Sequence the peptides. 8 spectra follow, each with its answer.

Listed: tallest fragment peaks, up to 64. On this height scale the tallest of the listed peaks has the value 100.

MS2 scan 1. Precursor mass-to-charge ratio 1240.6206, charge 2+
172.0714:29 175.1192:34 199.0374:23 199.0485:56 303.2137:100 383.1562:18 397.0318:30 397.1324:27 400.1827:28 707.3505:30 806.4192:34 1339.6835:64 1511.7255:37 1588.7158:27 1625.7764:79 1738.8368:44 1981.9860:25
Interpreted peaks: [(175.1192, "y1 +R"), (303.2137, "y2 +K"), (707.3505, "y6"), (806.4192, "y7 +V"), (1339.6835, "y11"), (1511.7255, "y13 +GD"), (1625.7764, "y14 +N"), (1981.9860, "y17 +DKL"), (172.0714, "b2 +GN"), (400.1827, "b4 +LD"), (383.1562, "b4-NH3")]
Assignment: GNLDVDKLNGDWFSIVMASDKR
Estimated probability: 99%

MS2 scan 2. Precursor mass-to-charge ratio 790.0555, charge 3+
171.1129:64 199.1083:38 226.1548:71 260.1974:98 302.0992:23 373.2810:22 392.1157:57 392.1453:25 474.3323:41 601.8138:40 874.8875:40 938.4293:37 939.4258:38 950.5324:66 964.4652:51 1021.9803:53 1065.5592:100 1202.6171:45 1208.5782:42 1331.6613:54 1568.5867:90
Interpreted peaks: [(260.1974, "y2 +LK"), (373.2810, "y3 +I"), (474.3323, "y4 +T"), (950.5324, "y9"), (1065.5592, "y10 +D"), (1202.6171, "y11 +H"), (601.8138, "y11^2"), (1331.6613, "y12 +E"), (199.1083, "b2 +TP"), (938.4293, "b8"), (171.1129, "a2"), (226.1548, "int. PK"), (302.0992, "int. DGE"), (939.4258, "b8 iso1")]
Assignment: TPKDGEYFVEHDGGNTFTILK
Estimated probability: 90%

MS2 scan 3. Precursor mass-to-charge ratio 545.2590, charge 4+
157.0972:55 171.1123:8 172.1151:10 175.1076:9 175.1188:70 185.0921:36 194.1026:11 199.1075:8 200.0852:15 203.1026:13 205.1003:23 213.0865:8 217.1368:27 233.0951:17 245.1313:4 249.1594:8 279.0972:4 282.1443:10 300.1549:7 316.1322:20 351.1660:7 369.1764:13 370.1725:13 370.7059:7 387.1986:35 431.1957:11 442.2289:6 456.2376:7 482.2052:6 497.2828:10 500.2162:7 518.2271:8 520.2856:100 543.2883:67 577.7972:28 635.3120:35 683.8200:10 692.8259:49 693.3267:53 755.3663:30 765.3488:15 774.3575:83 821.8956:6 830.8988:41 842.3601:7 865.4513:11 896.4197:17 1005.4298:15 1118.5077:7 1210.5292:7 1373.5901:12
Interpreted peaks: [(175.1188, "y1 +R"), (387.1986, "y3 +PD"), (194.1026, "y3^2"), (543.2883, "y5 +GV"), (755.3663, "y7 +PD"), (456.2376, "y8^2 +R"), (520.2856, "y9^2 +K"), (577.7972, "y10^2 +D"), (635.3120, "y11^2 +D"), (692.8259, "y12^2 +D"), (774.3575, "y13^2 +Y"), (830.8988, "y14^2 +I"), (185.0921, "b2 +SP"), (518.2271, "b5 +TTM"), (896.4197, "b16^2"), (370.1725, "y3-NH3"), (683.8200, "y12-H2O^2"), (765.3488, "y13-H2O^2"), (821.8956, "y14-H2O^2"), (369.1764, "b4-H2O"), (500.2162, "b5-H2O"), (157.0972, "a2"), (171.1123, "int. PT-CO"), (175.1076, "int. TT-CO"), (199.1075, "int. PT"), (203.1026, "int. TT"), (205.1003, "int. TM-CO"), (213.0865, "int. PD"), (217.1368, "int. MI-CO"), (233.0951, "int. TM"), (245.1313, "int. MI"), (279.0972, "int. YD"), (282.1443, "int. PTT-H2O"), (300.1549, "int. PTT"), (431.1957, "int. PTTM"), (497.2828, "int. DKRP"), (693.3267, "y12^2 iso1")]
Assignment: SPTTMIYDDDKRPDGVPDR
Estimated probability: 99%

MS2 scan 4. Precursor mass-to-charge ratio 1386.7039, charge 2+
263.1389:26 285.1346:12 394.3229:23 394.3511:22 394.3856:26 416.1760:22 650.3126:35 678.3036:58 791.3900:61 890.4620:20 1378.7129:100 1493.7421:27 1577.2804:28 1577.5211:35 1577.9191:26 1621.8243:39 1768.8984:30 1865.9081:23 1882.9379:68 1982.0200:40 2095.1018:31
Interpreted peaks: [(1378.7129, "y12"), (1493.7421, "y13 +D"), (1621.8243, "y14 +K"), (1768.8984, "y15 +F"), (1882.9379, "y16 +N"), (1982.0200, "y17 +V"), (2095.1018, "y18 +L"), (263.1389, "b2 +YV"), (678.3036, "b5 +MFH"), (791.3900, "b6 +L"), (890.4620, "b7 +V"), (1865.9081, "y16-NH3"), (650.3126, "a5"), (285.1346, "int. FH"), (416.1760, "int. MFH")]
Assignment: YVMFHLVNFKDGETFQLMNLLGR
Estimated probability: 90%

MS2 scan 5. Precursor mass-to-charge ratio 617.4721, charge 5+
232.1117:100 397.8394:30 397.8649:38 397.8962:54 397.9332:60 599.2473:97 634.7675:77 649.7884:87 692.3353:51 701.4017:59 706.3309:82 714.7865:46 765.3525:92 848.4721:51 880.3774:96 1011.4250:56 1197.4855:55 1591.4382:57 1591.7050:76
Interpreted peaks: [(765.3525, "y7"), (880.3774, "y8 +D"), (1011.4250, "y9 +M"), (1197.4855, "y11 +GE"), (599.2473, "y11^2"), (634.7675, "y12^2 +A"), (714.7865, "y13^2 +C[+57.0215]"), (649.7884, "b11^2"), (706.3309, "b12^2 +L"), (232.1117, "a2")]
Assignment: C[+57.0215]VEAHKEEVTDLMLC[+57.0215]AGEMDGGKDTC[+57.0215]K
Estimated probability: 90%

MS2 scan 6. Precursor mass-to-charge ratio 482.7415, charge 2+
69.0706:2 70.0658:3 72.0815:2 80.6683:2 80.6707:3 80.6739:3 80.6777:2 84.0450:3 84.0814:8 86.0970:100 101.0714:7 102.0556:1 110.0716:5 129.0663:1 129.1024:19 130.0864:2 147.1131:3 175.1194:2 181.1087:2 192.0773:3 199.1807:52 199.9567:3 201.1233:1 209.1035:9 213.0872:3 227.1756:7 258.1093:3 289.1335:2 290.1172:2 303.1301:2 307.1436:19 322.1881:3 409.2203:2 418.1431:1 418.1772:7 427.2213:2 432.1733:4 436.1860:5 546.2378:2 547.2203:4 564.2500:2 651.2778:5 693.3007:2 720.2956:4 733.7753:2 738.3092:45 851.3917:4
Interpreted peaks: [(147.1131, "y1 +K"), (307.1436, "y2 +C[+57.0215]"), (436.1860, "y3 +E"), (564.2500, "y4 +Q"), (651.2778, "y5 +S"), (738.3092, "y6 +S"), (851.3917, "y7 +I"), (227.1756, "b2 +LI"), (129.1024, "y1-H2O"), (130.0864, "y1-NH3"), (289.1335, "y2-H2O"), (290.1172, "y2-NH3"), (418.1772, "y3-H2O"), (546.2378, "y4-H2O"), (547.2203, "y4-NH3"), (720.2956, "y6-H2O"), (199.1807, "a2"), (201.1233, "int. IS"), (258.1093, "int. QE"), (303.1301, "int. SSQ"), (432.1733, "int. SSQE"), (84.0450, "imm. E-H2O"), (84.0814, "imm. K-NH3"), (86.0970, "imm. L/I"), (101.0714, "imm. Q"), (102.0556, "imm. E")]
Assignment: LISSQEC[+57.0215]K
Estimated probability: 99%

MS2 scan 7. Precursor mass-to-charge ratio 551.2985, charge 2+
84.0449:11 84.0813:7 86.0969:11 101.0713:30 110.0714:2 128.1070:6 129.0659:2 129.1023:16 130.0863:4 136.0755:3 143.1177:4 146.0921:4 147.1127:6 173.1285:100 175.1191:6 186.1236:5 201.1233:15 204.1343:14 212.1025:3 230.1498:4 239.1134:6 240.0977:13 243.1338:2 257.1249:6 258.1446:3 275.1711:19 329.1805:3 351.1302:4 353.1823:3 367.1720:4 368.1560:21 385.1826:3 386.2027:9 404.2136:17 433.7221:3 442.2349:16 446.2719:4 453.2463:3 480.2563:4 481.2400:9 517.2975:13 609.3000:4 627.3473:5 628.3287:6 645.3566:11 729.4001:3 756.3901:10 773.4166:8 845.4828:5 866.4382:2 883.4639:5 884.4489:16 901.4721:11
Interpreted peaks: [(147.1127, "y1 +K"), (204.1343, "y2 +G"), (275.1711, "y3 +A"), (404.2136, "y4 +E"), (517.2975, "y5 +I"), (645.3566, "y6 +Q"), (773.4166, "y7 +Q"), (901.4721, "y8 +Q"), (201.1233, "b2 +TV"), (329.1805, "b3 +Q"), (129.1023, "y1-H2O"), (130.0863, "y1-NH3"), (186.1236, "y2-H2O"), (258.1446, "y3-NH3"), (386.2027, "y4-H2O"), (627.3473, "y6-H2O"), (628.3287, "y6-NH3"), (756.3901, "y7-NH3"), (883.4639, "y8-H2O"), (884.4489, "y8-NH3"), (442.2349, "y8-H2O^2"), (173.1285, "a2"), (129.0659, "int. AG"), (243.1338, "int. IE"), (257.1249, "int. QQ"), (385.1826, "int. QQQ"), (84.0449, "imm. E-H2O"), (84.0813, "imm. K-NH3"), (86.0969, "imm. L/I"), (101.0713, "imm. Q")]
Assignment: TVQQQIEAGK
Estimated probability: 99%

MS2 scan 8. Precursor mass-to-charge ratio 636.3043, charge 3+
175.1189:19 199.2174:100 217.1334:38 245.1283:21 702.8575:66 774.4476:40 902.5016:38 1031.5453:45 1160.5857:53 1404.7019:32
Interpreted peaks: [(175.1189, "y1 +R"), (774.4476, "y6"), (902.5016, "y7 +Q"), (1031.5453, "y8 +E"), (1160.5857, "y9 +E"), (1404.7019, "y11 +PF"), (702.8575, "y11^2"), (217.1334, "int. PF-CO"), (245.1283, "int. PF")]
Assignment: LDNC[+57.0215]PFEEQTEQLKR
Estimated probability: 90%

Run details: The sample was obtained from Rattus norvegicus. The digesting enzyme was trypsin.